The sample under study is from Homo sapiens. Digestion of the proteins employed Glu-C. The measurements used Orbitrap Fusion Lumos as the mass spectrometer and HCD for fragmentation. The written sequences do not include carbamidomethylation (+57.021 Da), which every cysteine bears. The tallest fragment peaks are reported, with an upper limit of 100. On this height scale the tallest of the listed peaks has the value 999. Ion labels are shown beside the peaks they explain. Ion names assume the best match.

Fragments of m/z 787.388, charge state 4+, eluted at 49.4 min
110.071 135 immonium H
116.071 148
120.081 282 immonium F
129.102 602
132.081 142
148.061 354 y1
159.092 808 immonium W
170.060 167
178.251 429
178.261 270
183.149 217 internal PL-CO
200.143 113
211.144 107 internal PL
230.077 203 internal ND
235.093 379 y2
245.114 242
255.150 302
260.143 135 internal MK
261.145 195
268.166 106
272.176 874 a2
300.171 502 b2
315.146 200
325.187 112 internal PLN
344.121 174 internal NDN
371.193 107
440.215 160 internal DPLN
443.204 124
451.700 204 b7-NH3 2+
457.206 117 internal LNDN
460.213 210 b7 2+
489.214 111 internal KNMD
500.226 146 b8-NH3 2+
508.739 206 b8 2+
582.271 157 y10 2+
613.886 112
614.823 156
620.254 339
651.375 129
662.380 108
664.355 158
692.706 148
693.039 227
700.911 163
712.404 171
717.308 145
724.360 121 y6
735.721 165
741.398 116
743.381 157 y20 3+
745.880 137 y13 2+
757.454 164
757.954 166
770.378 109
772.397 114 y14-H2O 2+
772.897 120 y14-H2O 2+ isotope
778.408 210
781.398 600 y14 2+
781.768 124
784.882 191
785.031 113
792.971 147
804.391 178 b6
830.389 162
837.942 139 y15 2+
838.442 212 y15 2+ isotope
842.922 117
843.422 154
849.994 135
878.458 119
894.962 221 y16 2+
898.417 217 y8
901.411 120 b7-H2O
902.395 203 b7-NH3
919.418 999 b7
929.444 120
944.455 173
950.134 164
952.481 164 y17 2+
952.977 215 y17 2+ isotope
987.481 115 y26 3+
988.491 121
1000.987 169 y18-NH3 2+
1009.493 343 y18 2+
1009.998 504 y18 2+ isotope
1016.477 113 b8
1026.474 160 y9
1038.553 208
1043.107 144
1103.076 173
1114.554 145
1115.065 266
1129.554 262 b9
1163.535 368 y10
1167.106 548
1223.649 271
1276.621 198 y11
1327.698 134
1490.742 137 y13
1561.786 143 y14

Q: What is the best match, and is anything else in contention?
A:
  WLMKNMDPLNDNIATLLHQSSDKFVSE (near certain)